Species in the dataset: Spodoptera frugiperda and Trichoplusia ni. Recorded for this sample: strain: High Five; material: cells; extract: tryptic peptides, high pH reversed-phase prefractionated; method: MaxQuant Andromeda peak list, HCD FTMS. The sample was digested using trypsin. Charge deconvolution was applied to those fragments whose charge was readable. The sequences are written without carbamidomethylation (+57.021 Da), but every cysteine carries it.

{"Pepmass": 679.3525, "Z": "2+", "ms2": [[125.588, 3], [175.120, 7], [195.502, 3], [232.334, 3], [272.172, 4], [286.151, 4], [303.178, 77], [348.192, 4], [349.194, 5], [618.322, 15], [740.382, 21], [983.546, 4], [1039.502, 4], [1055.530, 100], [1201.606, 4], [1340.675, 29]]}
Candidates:
1) RFHIADVTDQR	good, 90%
PTMs: none
Formula: C58H92N20O18
Calculated mass: 1356.6898 Da
Cleavages seen: 4 of 10
Protein's organism: Trichoplusia ni
Neutral mass: 1356.690 Da
Order not shown by the fragments: F2-D6, V7-D9
Fragment assignments:
* 175.120 = y1
* 303.178 = y2
* 618.322 = y5
* 1201.606 = y10
* 740.382 = b6
* 1055.530 = b9
* 286.151 = y2-NH3